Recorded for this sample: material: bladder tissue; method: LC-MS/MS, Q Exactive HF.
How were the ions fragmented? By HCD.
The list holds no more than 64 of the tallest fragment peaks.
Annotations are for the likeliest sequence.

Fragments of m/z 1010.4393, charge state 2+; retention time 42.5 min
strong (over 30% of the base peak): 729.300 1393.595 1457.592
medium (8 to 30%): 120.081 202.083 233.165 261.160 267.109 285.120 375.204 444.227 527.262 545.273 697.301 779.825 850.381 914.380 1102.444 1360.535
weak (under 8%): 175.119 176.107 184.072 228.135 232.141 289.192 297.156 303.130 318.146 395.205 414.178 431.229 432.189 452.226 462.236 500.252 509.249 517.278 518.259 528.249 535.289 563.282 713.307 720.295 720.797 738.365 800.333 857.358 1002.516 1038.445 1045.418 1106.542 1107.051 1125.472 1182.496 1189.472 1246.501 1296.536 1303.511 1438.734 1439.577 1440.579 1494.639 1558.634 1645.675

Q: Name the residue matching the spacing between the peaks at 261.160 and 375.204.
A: The gap is 114.044, which matches asparagine (N), residue mass 114.043.

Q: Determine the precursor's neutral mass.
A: In daltons, 2018.864, from (m/z − 1.00728) × 2.

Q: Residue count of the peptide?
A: It contains 22 residues.

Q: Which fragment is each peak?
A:
175.119  y1
232.141  y2
395.205  y3
452.226  y4
509.249  y5
713.307  y7
800.333  y8
857.358  y9
914.380  y10
1045.418  y11
1102.444  y12
1189.472  y13
1246.501  y14
1303.511  y15
1360.535  y16
1457.592  y17
729.300  y17²⁺
1558.634  y18
779.825  y18²⁺
1645.675  y19
261.160  b2
375.204  b3
462.236  b4
563.282  b5
850.381  y10-CH4SO
1038.445  y12-CH4SO
1125.472  y13-CH4SO
1182.496  y14-CH4SO
1296.536  y16-CH4SO
1393.595  y17-CH4SO
1439.577  y17-H2O
1440.579  y17-NH3
697.301  y17-CH4SO²⁺
720.295  y17-H2O²⁺
1494.639  y18-CH4SO
444.227  b4-H2O
545.273  b5-H2O
233.165  a2
535.289  a5
184.072  int. NS-H2O
202.083  int. NS
228.135  int. LN
285.120  int. NST-H2O
303.130  int. NST
120.081  F immonium
720.797  y17-H2O²⁺ 13C

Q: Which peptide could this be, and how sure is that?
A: FLNSTPGGGSGMGGSGM(+15.99)GGYGR
Confidence in the match: 99%
Other contenders: none found